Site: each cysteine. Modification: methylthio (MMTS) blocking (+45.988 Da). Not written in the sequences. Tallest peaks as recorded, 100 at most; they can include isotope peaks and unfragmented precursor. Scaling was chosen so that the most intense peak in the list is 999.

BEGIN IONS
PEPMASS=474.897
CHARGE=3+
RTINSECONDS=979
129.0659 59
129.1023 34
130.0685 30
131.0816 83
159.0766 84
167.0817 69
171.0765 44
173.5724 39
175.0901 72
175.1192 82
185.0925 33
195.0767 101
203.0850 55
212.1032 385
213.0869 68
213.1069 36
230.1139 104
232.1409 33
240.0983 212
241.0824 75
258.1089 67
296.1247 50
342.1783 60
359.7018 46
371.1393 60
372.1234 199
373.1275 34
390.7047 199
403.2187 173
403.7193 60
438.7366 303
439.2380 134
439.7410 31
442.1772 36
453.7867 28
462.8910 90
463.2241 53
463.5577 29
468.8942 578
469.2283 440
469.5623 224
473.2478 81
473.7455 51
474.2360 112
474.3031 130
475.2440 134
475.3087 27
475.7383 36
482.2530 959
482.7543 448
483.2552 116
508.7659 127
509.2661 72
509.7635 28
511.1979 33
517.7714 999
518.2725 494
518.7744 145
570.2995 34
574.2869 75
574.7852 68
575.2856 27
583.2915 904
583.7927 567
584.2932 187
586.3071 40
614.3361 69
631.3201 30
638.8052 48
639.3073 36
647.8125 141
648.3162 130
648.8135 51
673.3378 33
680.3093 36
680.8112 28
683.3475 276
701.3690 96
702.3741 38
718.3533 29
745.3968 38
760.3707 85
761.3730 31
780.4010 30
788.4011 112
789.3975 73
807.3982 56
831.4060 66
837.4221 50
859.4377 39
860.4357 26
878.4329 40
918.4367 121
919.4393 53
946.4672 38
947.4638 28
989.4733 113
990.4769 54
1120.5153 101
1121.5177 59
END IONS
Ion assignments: 517.7714 -> y9++, 482.2530 -> y8++, 583.2915 -> y10++, 468.8942 -> precursor-H2O+++, 583.7927 -> y10++ iso1, 518.2725 -> y9++ iso1, 482.7543 -> y8++ iso1, 469.2283 -> precursor-H2O+++ iso1, 469.5623 -> precursor-H2O+++ iso2, 240.0983 -> b2-H2O, 372.1234 -> b3-NH3, 584.2932 -> y10++ iso2, 518.7744 -> y9++ iso2, 647.8125 -> y11++, 648.3162 -> y11++ iso1, 508.7659 -> y9-H2O++, 483.2552 -> y8++ iso2, 230.1139 -> a2, 473.2478 -> y8-H2O++, 241.0824 -> b2-NH3, 574.2869 -> y10-H2O++, 509.2661 -> y9-H2O++ iso1, 175.0901 -> int. MA-CO, 574.7852 -> y10-H2O++ iso1, 258.1089 -> b2, 371.1393 -> b3-H2O, 203.0850 -> int. MA, 473.7455 -> y8-H2O++ iso1, 648.8135 -> y11++ iso2, 638.8052 -> y11-H2O++, 946.4672 -> y8-NH3, 639.3073 -> y11-H2O++ iso1, 442.1772 -> b4-H2O, 129.1023 -> y1-H2O, 373.1275 -> b3-NH3 iso1, 947.4638 -> y8-NH3 iso1, 509.7635 -> y9-H2O++ iso2, 575.2856 -> y10-H2O++ iso2
Ranked matches:
1. QEMALTCEKPVK	probable, 90%
Modifications: only the fixed ones | Elemental formula: C59H103N15O19S3 | Monoisotopic mass: 1421.6717 Da | Explained intensity: 63% | Bonds covered: 4 of 11 | Taxon: Mus musculus | Order not fixed by the main ion series: L5-K12

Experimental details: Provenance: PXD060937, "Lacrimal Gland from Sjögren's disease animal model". Species sampled: Mus musculus. The sample: material: lacrimal gland; strain: NOR/LtJ (NOD-derived); health: Sjögren's disease model (dry eye); time: 38 weeks of age; extract: urea lysate, S-Trap tryptic digest. The protein sample was treated with trypsin for digestion. Setup: Orbitrap Fusion ETD, HCD.